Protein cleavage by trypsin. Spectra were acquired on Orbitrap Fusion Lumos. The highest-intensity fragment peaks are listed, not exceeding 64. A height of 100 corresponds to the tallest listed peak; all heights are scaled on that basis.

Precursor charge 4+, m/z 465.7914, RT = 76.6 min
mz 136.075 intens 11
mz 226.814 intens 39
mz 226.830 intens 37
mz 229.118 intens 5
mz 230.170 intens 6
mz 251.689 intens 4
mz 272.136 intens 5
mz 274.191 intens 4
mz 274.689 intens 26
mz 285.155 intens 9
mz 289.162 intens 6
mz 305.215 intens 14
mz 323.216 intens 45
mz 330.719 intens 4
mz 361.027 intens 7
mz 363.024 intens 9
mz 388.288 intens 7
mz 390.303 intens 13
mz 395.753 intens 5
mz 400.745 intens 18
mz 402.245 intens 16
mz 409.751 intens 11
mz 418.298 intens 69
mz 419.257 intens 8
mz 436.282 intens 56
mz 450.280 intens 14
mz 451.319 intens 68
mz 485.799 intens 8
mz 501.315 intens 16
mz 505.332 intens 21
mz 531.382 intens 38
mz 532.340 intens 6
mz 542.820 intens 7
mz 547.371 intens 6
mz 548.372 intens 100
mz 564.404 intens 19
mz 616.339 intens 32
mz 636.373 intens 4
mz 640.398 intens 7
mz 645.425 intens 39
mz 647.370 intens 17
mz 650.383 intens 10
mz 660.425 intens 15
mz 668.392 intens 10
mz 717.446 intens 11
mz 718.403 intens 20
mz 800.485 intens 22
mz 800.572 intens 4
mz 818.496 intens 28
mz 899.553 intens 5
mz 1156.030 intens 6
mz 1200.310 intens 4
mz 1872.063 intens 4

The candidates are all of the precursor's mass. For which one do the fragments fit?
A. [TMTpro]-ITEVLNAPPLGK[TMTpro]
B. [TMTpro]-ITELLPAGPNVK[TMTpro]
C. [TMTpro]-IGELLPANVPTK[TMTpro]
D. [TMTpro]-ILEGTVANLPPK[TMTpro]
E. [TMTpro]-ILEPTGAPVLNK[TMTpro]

Candidate D.

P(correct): 0.99
Peak labels:
| m/z | ion |
|---|---|
| 274.689 | y_2^2 |
| 285.155 | internal VAN |
| 305.215 | cleaved tag |
| 323.216 | y_3^2 |
| 390.303 | a_1 |
| 418.298 | b_1 |
| 451.319 | y_1 |
| 531.382 | b_2 |
| 548.372 | y_2 |
| 645.425 | y_3 |
| 660.425 | b_3 |
| 717.446 | b_4 |
| 800.485 | b_5-H2O |
| 818.496 | b_5 |
| 899.553 | b_6-H2O |
Likely also present: [TMTpro]-ISYIDVLNR (3+, m/z 466.28): y_2 289.162, y_3 402.245, y_4 501.315, b_2 505.332, y_5 616.339, b_3 668.392